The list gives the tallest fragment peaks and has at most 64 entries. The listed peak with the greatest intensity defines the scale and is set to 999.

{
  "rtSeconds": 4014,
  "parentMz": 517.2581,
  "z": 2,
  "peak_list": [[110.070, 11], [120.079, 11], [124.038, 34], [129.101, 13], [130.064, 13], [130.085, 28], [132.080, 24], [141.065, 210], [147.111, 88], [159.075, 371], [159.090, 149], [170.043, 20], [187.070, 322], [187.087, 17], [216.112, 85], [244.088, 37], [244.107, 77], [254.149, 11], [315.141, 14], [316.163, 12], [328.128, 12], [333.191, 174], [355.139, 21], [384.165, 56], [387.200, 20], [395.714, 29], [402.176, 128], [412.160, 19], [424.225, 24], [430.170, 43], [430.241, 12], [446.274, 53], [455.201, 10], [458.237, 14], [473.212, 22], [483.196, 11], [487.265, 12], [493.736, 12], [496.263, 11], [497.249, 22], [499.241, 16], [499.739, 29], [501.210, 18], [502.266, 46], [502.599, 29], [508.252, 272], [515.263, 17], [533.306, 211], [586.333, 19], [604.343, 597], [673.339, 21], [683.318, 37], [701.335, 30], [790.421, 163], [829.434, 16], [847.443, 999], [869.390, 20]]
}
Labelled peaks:
- y1+ +K, 147.111
- y2+ +W, 333.191
- y3+ +L, 446.274
- y4+ +S, 533.306
- y5+ +A, 604.343
- y6+ +W, 790.421
- y6++, 395.714
- y7+ +G, 847.443
- y7++, 424.225
- b2+ +GE, 187.070
- b4+ +GW, 430.170
- b5+ +A, 501.210
- y1-H2O+, 129.101
- y1-NH3+, 130.085
- y2-NH3+, 316.163
- y5-H2O+, 586.333
- y6-NH3++, 387.200
- y7-H2O+, 829.434
- b4-H2O+, 412.160
- b5-H2O+, 483.196
- b7-H2O+, 683.318
- b8-H2O+, 869.390
- a2+, 159.075
- a4+, 402.176
- a5+, 473.212
- precursor-H2O++, 508.252
- GW-CO internal, 216.112
- GW internal, 244.107
- GWA internal, 315.141
- WASL internal, 458.237
- imm. W, 159.090
Leading candidate: GEGWASLWK
Assignment confidence: 99%
Modified residues: none; Molecular formula: C49H68N12O13; Bonds covered: 7 of 8; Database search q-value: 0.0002; Neutral mass: 1032.502 Da; Order not fixed by the main ion series: G1-E2

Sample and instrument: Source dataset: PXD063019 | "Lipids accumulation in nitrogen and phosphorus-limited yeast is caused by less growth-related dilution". Species listed for the study: Yarrowia lipolytica and Rhodotorula toruloides. The sample: strain: IFO0880; material: cells; method: label-free data-dependent acquisition, Orbitrap Fusion Lumos. Proteolysis: trypsin. Fragmented using HCD.